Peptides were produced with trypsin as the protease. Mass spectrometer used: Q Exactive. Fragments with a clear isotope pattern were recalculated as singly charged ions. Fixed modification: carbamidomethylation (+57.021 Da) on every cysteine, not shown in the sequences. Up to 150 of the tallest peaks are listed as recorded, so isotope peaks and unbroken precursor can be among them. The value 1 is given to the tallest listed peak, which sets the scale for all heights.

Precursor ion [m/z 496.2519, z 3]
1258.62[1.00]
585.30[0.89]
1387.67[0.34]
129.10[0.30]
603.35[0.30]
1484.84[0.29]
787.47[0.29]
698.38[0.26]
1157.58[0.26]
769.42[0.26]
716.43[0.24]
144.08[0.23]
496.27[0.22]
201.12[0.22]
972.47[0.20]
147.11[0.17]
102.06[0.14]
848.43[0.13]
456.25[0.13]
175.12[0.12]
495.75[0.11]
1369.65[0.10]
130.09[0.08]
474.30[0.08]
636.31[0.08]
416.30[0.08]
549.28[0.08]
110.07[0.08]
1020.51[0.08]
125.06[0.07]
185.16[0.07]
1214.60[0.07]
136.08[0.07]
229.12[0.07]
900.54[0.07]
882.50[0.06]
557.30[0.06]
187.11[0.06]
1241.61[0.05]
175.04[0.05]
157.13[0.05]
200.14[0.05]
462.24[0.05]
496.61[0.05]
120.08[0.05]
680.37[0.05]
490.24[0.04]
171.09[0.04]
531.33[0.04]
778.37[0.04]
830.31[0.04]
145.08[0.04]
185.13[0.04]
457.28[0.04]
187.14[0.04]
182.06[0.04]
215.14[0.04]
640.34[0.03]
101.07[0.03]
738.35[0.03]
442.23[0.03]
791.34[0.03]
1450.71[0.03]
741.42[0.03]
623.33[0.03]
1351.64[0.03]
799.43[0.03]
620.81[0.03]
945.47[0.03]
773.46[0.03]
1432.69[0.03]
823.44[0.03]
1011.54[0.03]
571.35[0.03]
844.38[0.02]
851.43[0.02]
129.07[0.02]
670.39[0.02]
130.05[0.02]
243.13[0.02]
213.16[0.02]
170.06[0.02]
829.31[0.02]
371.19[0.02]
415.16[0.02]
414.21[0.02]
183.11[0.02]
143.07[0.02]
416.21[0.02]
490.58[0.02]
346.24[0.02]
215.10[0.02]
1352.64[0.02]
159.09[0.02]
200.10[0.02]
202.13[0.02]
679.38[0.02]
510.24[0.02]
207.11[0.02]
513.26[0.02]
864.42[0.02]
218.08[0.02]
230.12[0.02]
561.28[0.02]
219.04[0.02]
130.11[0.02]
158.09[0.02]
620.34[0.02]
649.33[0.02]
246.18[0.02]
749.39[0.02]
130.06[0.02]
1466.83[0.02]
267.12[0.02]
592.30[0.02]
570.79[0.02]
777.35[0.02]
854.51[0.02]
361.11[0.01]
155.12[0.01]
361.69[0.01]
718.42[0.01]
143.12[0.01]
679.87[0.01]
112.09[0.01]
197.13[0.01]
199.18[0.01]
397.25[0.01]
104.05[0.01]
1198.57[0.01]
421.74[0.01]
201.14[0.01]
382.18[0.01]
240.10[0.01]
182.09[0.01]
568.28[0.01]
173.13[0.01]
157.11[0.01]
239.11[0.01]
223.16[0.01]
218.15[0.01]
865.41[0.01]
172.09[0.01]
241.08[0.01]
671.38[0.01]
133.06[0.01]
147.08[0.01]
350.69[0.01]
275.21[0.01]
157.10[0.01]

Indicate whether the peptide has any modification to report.
No reportable modification.

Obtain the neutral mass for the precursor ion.
It is 1485.734 Da, since (m/z − 1.00728) × 3 gives that value.

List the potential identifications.
VETHRDLSSWTR - 99%

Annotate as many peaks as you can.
[(175.12, "y1 +R"), (462.24, "y3 +WT"), (549.28, "y4 +S"), (636.31, "y5 +S"), (749.39, "y6 +L"), (864.42, "y7 +D"), (1020.51, "y8 +R"), (1157.58, "y9 +H"), (1258.62, "y10 +T"), (1387.67, "y11 +E"), (229.12, "b2 +VE"), (623.33, "b5 +THR"), (738.35, "b6 +D"), (851.43, "b7 +L"), (513.26, "b9 2+ +SS"), (157.11, "y1-H2O"), (158.09, "y1-NH3"), (1241.61, "y10-NH3"), (620.81, "y10-H2O 2+"), (1369.65, "y11-H2O"), (201.12, "a2"), (823.44, "a7"), (490.24, "prec-H2O 3+"), (510.24, "int THRD"), (102.06, "imm E"), (110.07, "imm H"), (112.09, "imm R-NH3"), (159.09, "imm W"), (202.13, "a2 iso1"), (490.58, "prec-H2O 3+ iso1")]